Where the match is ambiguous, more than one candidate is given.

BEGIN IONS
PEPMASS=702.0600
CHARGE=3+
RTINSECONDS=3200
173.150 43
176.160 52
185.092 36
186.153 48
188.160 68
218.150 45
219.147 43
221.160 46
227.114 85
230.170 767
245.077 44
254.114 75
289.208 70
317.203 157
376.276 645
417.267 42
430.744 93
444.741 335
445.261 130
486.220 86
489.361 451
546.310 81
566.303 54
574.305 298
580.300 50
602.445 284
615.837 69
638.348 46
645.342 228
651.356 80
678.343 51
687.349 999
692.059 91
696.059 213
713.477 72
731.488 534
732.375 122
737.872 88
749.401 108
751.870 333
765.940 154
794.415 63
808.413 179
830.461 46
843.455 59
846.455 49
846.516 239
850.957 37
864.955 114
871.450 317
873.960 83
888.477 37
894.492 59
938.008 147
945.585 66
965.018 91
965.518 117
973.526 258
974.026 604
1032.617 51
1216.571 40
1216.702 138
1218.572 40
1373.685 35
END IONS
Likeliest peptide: [+229.1629]-SQEASRPSSVDELLK[+229.1629] (99%)
Mods: a TMT 6/10/11-plex tag on the N-terminus and a TMT 6/10/11-plex tag on K15 | Elemental formula: C84[13C]8H156N22[15N]2O31 | Calculated mass: 2103.1577 Da | Precursor error: +0.2 ppm | Protein match: Microtubule-associated protein futsch (futsch, Q9W596)
Peak annotations: {"y1": 376.276, "y2": 489.361, "y3": 602.445, "y4": 731.488, "y5": 846.516, "y6": 945.585, "y7": 1032.617, "y9": 1216.702, "y12++": 765.940, "y13++": 830.461, "y14++": 894.492, "b1": 317.203, "b2": 445.261, "b3": 574.305, "b4": 645.342, "b5": 732.375, "b6": 888.477, "b6++": 444.741, "b9++": 580.300, "b11": 1373.685, "b11++": 687.349, "b12++": 751.870, "b13++": 808.413, "b14++": 864.955, "y4-H2O": 713.477, "b6-NH3": 871.450, "b11-H2O++": 678.343, "a1": 289.208, "a2": 417.267, "a3": 546.310, "precursor-H2O+++": 696.059, "internal-PS": 185.092, "internal-DE": 245.077, "internal-PSSVD": 486.220, "tag ion": 230.170}

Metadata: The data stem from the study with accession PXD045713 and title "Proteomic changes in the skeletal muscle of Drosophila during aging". The sample was obtained from Drosophila melanogaster. Sample conditions: run type: fraction series; strain: w1118; material: thorax (skeletal muscle), male; mixed conditions: age 1 week and 8 weeks; fraction: 10. Protease for the digest: trypsin. The measurements used Orbitrap Fusion as the mass spectrometer and HCD for fragmentation.